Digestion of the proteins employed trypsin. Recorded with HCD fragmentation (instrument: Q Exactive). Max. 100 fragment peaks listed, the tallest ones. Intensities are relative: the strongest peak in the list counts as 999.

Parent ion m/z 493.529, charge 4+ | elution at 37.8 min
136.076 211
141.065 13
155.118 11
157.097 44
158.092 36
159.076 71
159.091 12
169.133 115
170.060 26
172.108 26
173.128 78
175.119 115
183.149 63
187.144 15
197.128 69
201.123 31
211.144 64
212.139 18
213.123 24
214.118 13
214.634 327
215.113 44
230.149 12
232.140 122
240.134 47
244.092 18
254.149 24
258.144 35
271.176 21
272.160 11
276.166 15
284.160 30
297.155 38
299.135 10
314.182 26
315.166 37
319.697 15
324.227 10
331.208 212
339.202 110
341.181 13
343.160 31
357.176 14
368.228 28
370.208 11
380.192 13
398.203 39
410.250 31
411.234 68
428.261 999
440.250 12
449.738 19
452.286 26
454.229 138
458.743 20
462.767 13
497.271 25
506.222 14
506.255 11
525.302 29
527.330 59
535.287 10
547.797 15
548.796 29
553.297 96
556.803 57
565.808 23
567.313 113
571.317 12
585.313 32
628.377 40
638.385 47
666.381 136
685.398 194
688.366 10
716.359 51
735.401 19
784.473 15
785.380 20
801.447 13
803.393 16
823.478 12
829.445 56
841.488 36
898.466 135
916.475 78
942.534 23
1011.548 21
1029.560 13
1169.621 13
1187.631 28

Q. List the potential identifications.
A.
1. IPIQDVYSITGVGTVPVGR 0.99

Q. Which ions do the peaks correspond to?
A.
175.119  y1 +R
232.140  y2 +G
331.208  y3 +V
428.261  y4 +P
214.634  y4(2+)
527.330  y5 +V
628.377  y6 +T
685.398  y7 +G
784.473  y8 +V
841.488  y9 +G
942.534  y10 +T
211.144  b2 +IP
324.227  b3 +I
452.286  b4 +Q
567.313  b5 +D
666.381  b6 +V
829.445  b7 +Y
916.475  b8 +S
1029.560  b9 +I
1187.631  b11 +TG
158.092  y1-NH3
215.113  y2-NH3
314.182  y3-NH3
410.250  y4-H2O
411.234  y4-NH3
823.478  y9-H2O
462.767  y10-H2O(2+)
898.466  b8-H2O
1011.548  b9-H2O
1169.621  b11-H2O
183.149  a2
638.385  a6
801.447  a7
141.065  int(TG-H2O)
157.097  int(GV)
159.076  int(TG)
169.133  int(VP-CO)
173.128  int(SI-CO)
197.128  int(VP)
201.123  int(SI)
214.118  int(GVG)
240.134  int(TGV-H2O)
244.092  int(QD)
254.149  int(PVG)
258.144  int(TGV)
272.160  int(ITG)
315.166  int(TGVG)
339.202  int(PIQ)
343.160  int(QDV)
357.176  int(IQD)
454.229  int(PIQD)
506.222  int(QDVY)
553.297  int(PIQDV)
716.359  int(PIQDVY)
136.076  immonium Y

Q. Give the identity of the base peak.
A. Identity of m/z 428.261: y4 - the last 4 residues (PVGR), charge 1+.

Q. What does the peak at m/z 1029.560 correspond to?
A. The ion at m/z 1029.560 is b9, corresponding to the first 9 residues (IPIQDVYSI), charge 1+.

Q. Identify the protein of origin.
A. Elongation factor 1-alpha (tuf, O27132, Methanothermobacter thermautotrophicus), residues 217 to 235.